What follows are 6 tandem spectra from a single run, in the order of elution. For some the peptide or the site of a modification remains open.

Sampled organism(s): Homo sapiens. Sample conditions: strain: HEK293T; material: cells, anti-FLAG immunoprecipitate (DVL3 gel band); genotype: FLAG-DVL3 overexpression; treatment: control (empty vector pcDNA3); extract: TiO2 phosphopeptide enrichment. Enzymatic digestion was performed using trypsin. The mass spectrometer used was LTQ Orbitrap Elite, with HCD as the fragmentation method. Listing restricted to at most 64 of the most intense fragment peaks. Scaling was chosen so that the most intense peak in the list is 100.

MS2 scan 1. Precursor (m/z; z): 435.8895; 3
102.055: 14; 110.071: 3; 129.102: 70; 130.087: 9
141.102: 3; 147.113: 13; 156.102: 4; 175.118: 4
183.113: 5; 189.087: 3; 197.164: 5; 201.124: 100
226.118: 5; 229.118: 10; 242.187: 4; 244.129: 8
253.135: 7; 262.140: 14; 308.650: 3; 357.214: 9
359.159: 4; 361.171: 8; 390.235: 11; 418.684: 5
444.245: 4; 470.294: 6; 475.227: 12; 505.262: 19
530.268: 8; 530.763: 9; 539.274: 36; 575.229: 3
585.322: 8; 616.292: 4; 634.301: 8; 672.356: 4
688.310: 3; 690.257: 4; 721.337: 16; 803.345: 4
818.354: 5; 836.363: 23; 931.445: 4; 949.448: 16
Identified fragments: y1 175.118, y6 836.363, y6++ 418.684, y7 949.448, y7++ 475.227, y8++ 539.274, b2 229.118, b3 357.214, b4 470.294, b8++ 530.763, y6-H2O 818.354, y7-H2O 931.445, y8-H2O++ 530.268, a2 201.124
First choice: DLKIFSY(ph)IAR
Conf.: 75%

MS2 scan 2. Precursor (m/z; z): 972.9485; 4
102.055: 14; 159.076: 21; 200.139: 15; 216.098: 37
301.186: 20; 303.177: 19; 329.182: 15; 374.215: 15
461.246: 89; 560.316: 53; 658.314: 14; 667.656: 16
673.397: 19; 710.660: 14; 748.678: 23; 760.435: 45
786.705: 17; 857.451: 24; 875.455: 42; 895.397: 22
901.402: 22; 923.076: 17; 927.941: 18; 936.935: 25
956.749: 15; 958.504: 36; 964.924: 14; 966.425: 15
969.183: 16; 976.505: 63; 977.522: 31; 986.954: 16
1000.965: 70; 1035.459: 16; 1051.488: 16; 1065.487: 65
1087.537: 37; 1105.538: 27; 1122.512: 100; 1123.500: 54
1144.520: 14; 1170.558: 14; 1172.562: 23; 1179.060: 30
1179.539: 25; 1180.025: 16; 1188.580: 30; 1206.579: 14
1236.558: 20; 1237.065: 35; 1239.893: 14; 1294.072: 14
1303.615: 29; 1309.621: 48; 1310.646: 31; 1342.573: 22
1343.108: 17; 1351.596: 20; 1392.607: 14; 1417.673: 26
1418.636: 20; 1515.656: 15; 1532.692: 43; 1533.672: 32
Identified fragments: y2 303.177, y3 374.215, y4 461.246, y5 560.316, y6 673.397, y7 760.435, y8 875.455, y9 976.505, y10 1105.538, y11 1188.580, y12 1303.615, y13 1417.673, y14 1532.692, b2 159.076, b3 216.098, b4 329.182, b12 1172.562, b13 1309.621, b20++ 936.935, b21++ 1000.965, b21+++ 667.656, b22++ 1065.487, b22+++ 710.660, b23++ 1122.512, b23+++ 748.678, b24++ 1179.060, b25++ 1236.558, b28++ 1392.607, y8-H2O 857.451, y9-H2O 958.504, y10-H2O 1087.537, y11-H2O 1170.558, y14-NH3 1515.656, b20-H2O++ 927.941, b27-NH3++ 1342.573, a4 301.186, immonium E 102.055, b25++ iso1 1237.065
First choice: TGGIGDSRPPSFHPHAGGGSQENLDNDT(-h2o)ETDSLVSAQR
Conf.: 45%
Not ruled out: TGGIGDSRPPSFHPHAGGGSQENLDNDTET(-h2o)DSLVSAQR [15%]; TGGIGDSRPPSFHPHAGGGSQENLDNDTE(-h2o)TDSLVSAQR [10%]; TGGIGDSRPPSFHPHAGGGSQENLDND(-h2o)TETDSLVSAQR [10%]

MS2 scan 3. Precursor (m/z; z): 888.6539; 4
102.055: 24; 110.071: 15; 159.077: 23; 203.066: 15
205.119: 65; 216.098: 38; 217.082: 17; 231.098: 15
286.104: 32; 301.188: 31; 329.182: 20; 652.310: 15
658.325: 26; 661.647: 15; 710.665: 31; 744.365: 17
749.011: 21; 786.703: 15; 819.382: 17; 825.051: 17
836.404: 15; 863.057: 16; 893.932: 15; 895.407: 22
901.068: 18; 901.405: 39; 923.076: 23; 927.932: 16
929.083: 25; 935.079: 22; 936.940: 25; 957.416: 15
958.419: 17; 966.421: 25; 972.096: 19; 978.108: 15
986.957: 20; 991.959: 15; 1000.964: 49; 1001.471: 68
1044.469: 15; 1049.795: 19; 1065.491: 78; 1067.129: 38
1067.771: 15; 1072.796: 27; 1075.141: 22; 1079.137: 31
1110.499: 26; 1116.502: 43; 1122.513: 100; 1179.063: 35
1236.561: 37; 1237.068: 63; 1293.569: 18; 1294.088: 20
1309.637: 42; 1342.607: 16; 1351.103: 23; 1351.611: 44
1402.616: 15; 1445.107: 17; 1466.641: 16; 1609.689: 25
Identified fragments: y2 205.119, y9 966.421, y31+++ 1075.141, b2 159.077, b3 216.098, b4 329.182, b8 744.365, b13 1309.637, b17++ 836.404, b20++ 936.940, b21++ 1000.964, b22++ 1065.491, b22+++ 710.665, b23++ 1122.513, b24++ 1179.063, b25++ 1236.561, b27++ 1351.103, b27+++ 901.068, b31+++ 1049.795, b33+++ 1116.502, b20-H2O++ 927.932, b21-H2O++ 991.959, b27-NH3++ 1342.607, a4 301.188, int DS 203.066, int DT 217.082, int TE 231.098, immonium E 102.055, immonium H 110.071, b27+++ iso1 901.405, b21++ iso1 1001.471, b25++ iso1 1237.068, b27++ iso1 1351.611
First choice: TGGIGDSRPPSFHPHAGGGSQENLDNDTETDSLVS
Conf.: 90%

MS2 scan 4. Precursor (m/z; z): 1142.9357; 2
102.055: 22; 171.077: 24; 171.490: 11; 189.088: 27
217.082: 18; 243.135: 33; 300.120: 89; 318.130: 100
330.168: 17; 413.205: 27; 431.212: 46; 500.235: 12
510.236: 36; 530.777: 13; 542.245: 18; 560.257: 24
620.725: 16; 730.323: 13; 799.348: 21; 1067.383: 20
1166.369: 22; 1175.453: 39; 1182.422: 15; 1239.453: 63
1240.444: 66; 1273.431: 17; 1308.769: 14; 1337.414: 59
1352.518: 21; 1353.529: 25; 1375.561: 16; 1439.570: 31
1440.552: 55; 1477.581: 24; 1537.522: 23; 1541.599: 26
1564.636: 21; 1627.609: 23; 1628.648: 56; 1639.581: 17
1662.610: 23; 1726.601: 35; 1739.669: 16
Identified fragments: y4 510.236, y11 1337.414, y13 1537.522, b2 189.088, b3 318.130, b4 431.212, b5 560.257, y9-H3PO4 1067.383, y10-H3PO4 1182.422, y11-H3PO4 1239.453, y12-H3PO4 1352.518, y13-H3PO4 1439.570, y15-H3PO4 1627.609, b2-H2O 171.077, b3-H2O 300.120, b4-H2O 413.205, b5-H2O 542.245, b7-H2O 730.323, int SE 217.082, int EL 243.135, int SEL 330.168, immonium E 102.055, y12-H3PO4 iso1 1353.529
First choice: TSELESTSLGDS(ph)DEEDTM(ox)SR
Conf.: 80%
Not ruled out: TSELESTSLGDSDEEDTM(ox)S(ph)R [10%]; TSELESTSLGDSDEEDT(ph)M(ox)SR [5%]

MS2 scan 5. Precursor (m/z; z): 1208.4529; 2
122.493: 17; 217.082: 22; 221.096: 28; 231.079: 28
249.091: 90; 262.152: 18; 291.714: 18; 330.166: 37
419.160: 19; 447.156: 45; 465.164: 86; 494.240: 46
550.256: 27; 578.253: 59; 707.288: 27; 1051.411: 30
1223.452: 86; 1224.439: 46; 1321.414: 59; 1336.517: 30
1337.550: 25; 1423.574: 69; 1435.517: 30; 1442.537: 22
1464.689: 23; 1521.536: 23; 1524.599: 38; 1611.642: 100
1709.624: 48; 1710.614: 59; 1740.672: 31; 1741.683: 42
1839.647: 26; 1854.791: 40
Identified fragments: y2 262.152, y4 494.240, y11 1321.414, y13 1521.536, y15 1709.624, b2 249.091, b4 465.164, b5 578.253, b6 707.288, y9-H3PO4 1051.411, y11-H3PO4 1223.452, y12-H3PO4 1336.517, y13-H3PO4 1423.574, y14-H3PO4 1524.599, y15-H3PO4 1611.642, y16-H3PO4 1740.672, b2-H2O 231.079, b4-H2O 447.156, a2 221.096, a5 550.256, int SE 217.082, int SEL 330.166, y15 iso1 1710.614, y16-H3PO4 iso1 1741.683
First choice: M(ox)TSELESTSLGDS(ph)DEEDTMSR
Conf.: 95%

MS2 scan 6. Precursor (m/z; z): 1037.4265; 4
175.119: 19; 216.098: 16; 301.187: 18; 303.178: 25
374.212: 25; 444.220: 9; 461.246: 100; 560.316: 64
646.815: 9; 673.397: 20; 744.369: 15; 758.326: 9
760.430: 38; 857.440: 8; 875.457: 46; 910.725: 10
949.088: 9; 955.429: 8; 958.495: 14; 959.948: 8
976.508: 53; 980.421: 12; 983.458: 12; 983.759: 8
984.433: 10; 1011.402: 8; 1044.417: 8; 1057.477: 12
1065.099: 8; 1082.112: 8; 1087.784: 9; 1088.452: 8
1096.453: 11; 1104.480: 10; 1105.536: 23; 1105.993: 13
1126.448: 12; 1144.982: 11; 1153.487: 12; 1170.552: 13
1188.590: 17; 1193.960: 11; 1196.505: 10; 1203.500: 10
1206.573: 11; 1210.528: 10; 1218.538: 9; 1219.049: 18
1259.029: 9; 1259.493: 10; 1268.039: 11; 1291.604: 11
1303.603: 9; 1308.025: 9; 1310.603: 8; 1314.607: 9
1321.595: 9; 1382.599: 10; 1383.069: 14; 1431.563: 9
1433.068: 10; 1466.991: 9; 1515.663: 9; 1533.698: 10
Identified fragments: y1 175.119, y2 303.178, y3 374.212, y4 461.246, y5 560.316, y6 673.397, y7 760.430, y8 875.457, y9 976.508, y10 1105.536, y13++ 758.326, b3 216.098, b8 744.369, b24++ 1259.029, y4-NH3 444.220, y8-H2O 857.440, y9-H2O 958.495, y11-H3PO4 1188.590, y12-H3PO4 1303.603, b11-NH3 1088.452, b13-H3PO4 1291.604, b22-H3PO4++ 1096.453, b23-H3PO4++ 1153.487, b23-NH3++ 1193.960, b25-NH3++ 1308.025
First choice: TGGIGDSRPPS(ph)FHPHAGGGS(ph)QENLDNDT(ph)ETDSLVSAQR
Conf.: 65%
Not ruled out: TGGIGDS(ph)RPPSFHPHAGGGS(ph)QENLDNDT(ph)ETDSLVSAQR [10%]